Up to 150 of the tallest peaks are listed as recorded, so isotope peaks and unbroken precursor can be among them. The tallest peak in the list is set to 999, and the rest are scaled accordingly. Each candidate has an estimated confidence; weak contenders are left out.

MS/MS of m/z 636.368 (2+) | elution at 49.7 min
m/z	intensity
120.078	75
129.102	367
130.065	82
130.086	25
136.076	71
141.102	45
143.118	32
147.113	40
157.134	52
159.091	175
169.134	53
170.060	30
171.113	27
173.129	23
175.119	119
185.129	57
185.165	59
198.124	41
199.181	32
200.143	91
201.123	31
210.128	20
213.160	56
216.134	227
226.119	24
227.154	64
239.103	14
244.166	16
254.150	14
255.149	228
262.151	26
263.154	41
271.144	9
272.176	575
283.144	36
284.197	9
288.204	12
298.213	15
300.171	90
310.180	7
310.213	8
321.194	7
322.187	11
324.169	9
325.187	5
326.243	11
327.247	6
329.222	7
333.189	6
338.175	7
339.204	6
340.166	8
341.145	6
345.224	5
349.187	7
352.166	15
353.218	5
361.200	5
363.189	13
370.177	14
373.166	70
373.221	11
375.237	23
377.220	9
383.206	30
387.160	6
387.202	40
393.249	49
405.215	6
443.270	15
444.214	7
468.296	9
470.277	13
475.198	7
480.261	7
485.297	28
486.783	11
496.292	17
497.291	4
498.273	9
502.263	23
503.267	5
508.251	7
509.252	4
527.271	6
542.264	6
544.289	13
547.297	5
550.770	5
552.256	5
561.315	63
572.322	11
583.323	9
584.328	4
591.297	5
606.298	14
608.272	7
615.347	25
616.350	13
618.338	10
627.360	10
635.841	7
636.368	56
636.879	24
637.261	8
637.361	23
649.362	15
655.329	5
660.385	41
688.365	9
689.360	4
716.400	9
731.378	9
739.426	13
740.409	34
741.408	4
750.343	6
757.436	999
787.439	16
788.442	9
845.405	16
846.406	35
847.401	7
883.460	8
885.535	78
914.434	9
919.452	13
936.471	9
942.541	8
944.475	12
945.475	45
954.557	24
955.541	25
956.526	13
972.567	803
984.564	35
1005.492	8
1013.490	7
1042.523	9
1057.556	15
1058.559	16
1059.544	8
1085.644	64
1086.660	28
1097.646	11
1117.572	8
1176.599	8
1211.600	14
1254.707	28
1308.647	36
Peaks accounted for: y1 +R at 175.119 | y2 +S at 262.151 | y3 +L at 375.237 | y4 +W at 561.315 | y5 +V at 660.385 | y6 +P at 757.436 | y7 +K at 885.535 | y7++ at 443.270 | y8 +S at 972.567 | y8++ at 486.783 | y9 +I at 1085.644 | b2 +WI at 300.171 | b3 +S at 387.202 | y4-NH3 at 544.289 | y5-NH3++ at 322.187 | y6-H2O at 739.426 | y6-NH3 at 740.409 | y8-H2O at 954.557 | y8-NH3 at 955.541 | b4-NH3 at 498.273 | a2 at 272.176 | precursor-H2O++ at 627.360 | precursor++ at 636.368 | IS-CO internal at 173.129 | SK-H2O internal at 198.124 | IS internal at 201.123 | SK internal at 216.134 | ISK internal at 329.222 | PVW internal at 383.206 | PVWL internal at 496.292 | PVWLS internal at 583.323 | imm(W) at 159.091 | PVWL internal M+1 at 497.291 | PVWLS internal M+1 at 584.328 | y6-NH3 M+1 at 741.408
Top hit: WISKPVWLSR
Probability correct: 0.99
Other contenders: n/a
Modifications: none
Elemental formula: C62H94N16O13
Monoisotopic mass: 1270.7186 Da
Cleavages seen: 9 of 9
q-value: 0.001
From protein: Ammonia monooxygenase (MELA_02442, A0A564ZNC4)
Protein's organism: Candidatus Methylomirabilis

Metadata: Sampled organism(s): Candidatus Methylomirabilis lanthanidiphila. Protein cleavage by trypsin. Acquisition was done on Q Exactive.